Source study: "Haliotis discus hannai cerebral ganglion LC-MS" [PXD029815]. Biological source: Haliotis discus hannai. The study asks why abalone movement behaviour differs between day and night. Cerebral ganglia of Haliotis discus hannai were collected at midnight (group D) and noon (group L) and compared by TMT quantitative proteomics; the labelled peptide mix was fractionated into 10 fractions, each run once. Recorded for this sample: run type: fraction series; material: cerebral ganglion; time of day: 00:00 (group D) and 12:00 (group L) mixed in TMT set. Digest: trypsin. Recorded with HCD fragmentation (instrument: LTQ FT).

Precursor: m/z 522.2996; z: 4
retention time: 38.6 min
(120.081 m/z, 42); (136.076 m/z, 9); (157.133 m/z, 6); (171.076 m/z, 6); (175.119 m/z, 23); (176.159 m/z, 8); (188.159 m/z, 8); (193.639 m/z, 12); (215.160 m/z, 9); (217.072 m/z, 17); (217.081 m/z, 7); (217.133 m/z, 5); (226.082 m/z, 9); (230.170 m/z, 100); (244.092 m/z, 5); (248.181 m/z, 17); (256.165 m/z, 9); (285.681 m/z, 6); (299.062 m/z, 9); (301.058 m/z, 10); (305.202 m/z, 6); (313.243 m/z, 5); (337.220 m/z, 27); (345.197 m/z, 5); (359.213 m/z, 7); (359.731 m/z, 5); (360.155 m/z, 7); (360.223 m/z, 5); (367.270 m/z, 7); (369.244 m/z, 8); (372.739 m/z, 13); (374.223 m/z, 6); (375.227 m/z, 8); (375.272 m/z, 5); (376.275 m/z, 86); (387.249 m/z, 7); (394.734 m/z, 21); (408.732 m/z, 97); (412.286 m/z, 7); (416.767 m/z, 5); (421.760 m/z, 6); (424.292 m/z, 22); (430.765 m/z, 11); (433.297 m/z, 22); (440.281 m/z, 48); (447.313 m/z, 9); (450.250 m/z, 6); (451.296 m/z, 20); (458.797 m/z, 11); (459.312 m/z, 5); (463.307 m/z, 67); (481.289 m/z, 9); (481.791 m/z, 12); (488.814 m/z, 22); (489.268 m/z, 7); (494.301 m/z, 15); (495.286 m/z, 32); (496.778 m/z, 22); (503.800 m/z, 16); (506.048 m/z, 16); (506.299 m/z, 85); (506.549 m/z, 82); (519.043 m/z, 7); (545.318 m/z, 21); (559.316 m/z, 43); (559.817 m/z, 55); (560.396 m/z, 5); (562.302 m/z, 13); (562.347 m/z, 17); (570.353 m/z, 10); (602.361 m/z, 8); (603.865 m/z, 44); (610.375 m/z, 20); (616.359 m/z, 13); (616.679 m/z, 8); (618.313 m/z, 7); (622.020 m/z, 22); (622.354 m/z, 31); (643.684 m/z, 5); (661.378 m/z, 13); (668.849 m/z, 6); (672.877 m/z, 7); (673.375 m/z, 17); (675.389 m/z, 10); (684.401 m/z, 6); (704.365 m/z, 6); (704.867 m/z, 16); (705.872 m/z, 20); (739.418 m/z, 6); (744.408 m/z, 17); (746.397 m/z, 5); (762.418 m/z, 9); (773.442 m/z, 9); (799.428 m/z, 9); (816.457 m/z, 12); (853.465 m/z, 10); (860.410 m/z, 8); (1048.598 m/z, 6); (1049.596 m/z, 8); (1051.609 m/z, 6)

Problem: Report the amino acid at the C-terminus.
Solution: It is lysine (K).

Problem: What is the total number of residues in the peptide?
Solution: It contains 11 residues.

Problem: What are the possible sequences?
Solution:
- [TMT6plex]-RAPFDM[Oxidation]FENK[TMT6plex]K[TMT6plex] [0.99]

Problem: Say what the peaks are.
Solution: {"F immonium": 120.081, "b1 2+": 193.639, "tag ion": 230.170, "int. PFD": 360.155, "y2 2+": 367.270, "y1": 376.275, "b5 2+": 408.732, "y3 2+": 424.292, "b2-NH3": 440.281, "y4 2+": 488.814, "p-CH4SO 4+": 506.299, "p-CH4SO 4+ iso1": 506.549, "y5 2+": 562.347, "b4-NH3": 684.401, "b5-NH3": 799.428, "b5": 816.457}